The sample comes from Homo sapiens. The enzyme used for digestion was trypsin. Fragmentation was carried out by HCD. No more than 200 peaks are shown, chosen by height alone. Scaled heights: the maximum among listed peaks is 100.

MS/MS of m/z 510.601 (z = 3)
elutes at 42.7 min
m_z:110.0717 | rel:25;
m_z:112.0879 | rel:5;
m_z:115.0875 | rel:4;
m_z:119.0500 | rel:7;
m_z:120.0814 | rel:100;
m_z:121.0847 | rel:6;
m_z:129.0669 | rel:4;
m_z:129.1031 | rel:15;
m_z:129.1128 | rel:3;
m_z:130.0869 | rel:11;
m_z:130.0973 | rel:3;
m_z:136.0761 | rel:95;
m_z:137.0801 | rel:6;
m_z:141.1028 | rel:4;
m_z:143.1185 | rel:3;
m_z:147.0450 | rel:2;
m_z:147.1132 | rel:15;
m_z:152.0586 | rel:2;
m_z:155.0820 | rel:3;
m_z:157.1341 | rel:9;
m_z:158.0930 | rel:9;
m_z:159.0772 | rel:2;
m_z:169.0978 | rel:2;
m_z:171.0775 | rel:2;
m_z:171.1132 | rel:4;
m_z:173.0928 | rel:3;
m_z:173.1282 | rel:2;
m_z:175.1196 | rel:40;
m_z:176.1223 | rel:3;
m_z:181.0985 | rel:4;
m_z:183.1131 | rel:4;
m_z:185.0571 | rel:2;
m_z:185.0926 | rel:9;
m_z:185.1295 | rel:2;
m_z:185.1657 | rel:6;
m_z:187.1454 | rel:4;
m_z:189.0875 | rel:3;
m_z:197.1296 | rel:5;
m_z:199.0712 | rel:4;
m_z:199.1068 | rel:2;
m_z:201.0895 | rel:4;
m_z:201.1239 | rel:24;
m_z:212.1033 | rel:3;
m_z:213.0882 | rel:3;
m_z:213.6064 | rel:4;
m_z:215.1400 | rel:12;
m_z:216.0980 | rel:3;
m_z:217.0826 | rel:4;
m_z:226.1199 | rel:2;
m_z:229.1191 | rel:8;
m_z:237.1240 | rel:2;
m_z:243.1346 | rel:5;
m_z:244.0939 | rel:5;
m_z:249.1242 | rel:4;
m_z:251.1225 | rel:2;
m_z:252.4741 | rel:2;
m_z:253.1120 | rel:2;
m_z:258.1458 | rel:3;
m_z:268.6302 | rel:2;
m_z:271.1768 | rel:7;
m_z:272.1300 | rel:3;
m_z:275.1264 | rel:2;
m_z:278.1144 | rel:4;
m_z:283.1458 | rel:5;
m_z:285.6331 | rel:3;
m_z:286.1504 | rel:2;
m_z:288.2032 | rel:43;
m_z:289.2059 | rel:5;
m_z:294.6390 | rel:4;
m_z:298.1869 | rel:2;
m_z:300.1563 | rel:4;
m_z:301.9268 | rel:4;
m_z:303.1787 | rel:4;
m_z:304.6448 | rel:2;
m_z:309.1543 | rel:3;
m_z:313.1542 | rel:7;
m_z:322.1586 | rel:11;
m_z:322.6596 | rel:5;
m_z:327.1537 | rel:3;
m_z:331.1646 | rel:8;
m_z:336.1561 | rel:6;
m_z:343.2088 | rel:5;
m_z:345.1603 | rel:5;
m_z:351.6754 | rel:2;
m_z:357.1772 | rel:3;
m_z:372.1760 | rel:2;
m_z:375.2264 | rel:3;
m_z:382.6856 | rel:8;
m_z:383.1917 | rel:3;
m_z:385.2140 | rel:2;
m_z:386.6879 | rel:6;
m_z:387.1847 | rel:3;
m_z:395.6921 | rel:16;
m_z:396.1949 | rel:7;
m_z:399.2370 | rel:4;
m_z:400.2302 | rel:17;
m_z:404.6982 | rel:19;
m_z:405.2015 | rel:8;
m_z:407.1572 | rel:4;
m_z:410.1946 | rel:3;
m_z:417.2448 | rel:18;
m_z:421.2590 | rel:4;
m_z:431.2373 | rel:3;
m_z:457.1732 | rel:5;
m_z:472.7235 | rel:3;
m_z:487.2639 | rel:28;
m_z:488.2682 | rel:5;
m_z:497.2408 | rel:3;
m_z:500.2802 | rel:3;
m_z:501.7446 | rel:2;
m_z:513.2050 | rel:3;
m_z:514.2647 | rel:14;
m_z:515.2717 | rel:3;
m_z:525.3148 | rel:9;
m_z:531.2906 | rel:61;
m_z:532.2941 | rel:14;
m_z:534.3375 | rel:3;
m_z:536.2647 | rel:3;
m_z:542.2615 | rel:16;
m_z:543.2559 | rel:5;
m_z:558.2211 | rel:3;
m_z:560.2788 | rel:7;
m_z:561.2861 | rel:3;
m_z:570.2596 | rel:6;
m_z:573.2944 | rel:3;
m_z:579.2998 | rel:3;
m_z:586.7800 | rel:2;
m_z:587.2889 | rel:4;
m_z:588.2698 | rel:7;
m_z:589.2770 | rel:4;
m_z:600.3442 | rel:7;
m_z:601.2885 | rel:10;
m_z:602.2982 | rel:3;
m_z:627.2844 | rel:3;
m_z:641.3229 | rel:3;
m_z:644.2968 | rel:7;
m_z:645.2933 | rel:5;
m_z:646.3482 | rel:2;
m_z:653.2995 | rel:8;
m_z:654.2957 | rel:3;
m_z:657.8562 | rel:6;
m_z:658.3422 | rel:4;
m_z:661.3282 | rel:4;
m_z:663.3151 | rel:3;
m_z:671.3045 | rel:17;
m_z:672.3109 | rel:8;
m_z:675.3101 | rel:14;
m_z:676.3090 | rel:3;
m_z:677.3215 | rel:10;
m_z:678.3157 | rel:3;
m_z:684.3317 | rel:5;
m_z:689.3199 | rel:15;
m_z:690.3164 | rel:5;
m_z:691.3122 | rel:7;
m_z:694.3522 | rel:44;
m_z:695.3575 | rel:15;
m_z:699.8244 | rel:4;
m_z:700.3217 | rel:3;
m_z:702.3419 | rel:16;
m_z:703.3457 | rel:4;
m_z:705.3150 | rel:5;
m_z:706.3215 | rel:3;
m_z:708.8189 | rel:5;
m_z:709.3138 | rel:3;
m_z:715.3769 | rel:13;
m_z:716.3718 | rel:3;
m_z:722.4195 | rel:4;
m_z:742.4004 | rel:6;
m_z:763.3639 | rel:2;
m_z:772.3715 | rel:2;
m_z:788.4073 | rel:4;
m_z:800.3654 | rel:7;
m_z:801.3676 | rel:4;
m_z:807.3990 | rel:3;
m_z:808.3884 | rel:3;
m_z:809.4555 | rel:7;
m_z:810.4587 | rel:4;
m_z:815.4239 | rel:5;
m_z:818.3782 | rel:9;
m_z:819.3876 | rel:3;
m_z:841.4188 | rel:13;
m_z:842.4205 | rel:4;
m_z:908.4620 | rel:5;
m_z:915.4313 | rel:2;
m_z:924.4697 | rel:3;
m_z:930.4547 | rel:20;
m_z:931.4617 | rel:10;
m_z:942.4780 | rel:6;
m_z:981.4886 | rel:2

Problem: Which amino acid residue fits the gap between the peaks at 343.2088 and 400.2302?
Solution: Subtraction gives 57.0214, which matches the residue mass of glycine (G) (57.0215).

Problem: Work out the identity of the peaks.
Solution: immonium R-NH3 (112.0879), immonium R (129.1128), y1-NH3 (158.0930), y1 (175.1196), y1 iso1 (176.1223), y3 (343.2088), b6^2 (351.6754), b3 (385.2140), y4 (400.2302), y5 (487.2639), y5 iso1 (488.2682), y10-NH3^2 (514.2647), y11^2 (573.2944), y6 (600.3442), b5 (601.2885), b6-H2O (684.3317), b6 (702.3419), b6 iso1 (703.3457), y7 (715.3769), b7 (815.4239), b8 (930.4547), b8 iso1 (931.4617)

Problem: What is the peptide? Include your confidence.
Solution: LRDTDTLDLSGPAR (prob. 99%)